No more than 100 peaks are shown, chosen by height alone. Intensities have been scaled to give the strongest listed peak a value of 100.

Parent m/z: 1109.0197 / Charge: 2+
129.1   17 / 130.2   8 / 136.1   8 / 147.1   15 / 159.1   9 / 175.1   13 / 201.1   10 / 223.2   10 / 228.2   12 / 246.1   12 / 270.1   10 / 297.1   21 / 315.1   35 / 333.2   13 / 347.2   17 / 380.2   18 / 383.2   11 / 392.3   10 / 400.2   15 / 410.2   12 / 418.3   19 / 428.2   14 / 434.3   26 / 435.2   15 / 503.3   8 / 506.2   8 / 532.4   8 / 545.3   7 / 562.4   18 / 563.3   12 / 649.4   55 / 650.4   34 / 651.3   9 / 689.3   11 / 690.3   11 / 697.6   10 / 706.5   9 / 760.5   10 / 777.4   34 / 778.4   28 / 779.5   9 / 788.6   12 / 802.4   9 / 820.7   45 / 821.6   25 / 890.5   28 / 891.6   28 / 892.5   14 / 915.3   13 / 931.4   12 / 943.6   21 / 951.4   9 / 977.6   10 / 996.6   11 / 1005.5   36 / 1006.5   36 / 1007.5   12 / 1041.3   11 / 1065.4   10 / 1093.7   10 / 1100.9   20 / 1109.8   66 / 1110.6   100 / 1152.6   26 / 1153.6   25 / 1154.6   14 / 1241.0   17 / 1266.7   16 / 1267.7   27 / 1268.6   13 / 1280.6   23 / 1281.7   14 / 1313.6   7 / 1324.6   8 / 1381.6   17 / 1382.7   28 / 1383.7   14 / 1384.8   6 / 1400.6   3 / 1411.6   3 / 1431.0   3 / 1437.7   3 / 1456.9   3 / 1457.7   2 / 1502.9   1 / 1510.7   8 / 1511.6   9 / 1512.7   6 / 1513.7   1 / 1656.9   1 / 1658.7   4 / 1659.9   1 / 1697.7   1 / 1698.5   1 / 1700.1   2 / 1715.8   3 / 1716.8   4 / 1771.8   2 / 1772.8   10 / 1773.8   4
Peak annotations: 147.1: y1+ +K; 347.2: y3+ +TV; 434.3: y4+ +S; 562.4: y5+ +Q; 649.4: y6+ +S; 777.4: y7+ +Q; 890.5: y8+ +L; 1005.5: y9+ +D; 1152.6: y10+ +F; 1266.7: y11+ +N; 1381.6: y12+ +D; 1510.7: y13+ +E; 1771.8: y16+ +GGF; 159.1: b2+ +AS; 333.2: b4+ +SS; 503.3: b6+ +LG; 951.4: b10+; 1065.4: b11+ +N; 129.1: y1-H2O+; 545.3: y5-NH3+; 1697.7: y15-NH3+; 977.6: y18-H2O++; 315.1: b4-H2O+; 428.2: b5-H2O+; 689.3: b8-H2O+; 418.3: a5+; 532.4: a7+; 228.2: y2-H2O+ or b3-H2O+; 246.1: b3+ or y2+
Potential peptides:
1. ASSSLGGFEDNFDLQSQSTVK (99%)
Mods: none; Formula: C94H145N25O37; Calculated monoisotopic mass: 2216.0233 Da; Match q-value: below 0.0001; Protein: Synaptojanin-1 (Synj1, Q8CHC4); Residues: 1460-1480; Organism: Mus musculus; Neutral mass: 2216.025 Da

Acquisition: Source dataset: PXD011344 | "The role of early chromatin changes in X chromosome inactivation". The sample was sourced from Mus musculus. Experimental condition: strain: TX1072 female embryonic stem cell line or derived clone; material: embryonic stem cell nuclear extract; extract: anti-FLAG immunoprecipitation, on-bead digest. The proteins were cleaved with trypsin. Fragmentation was carried out by HCD, with Orbitrap Fusion as the instrument. MS2 resolution: low (0.5 m/z tolerance).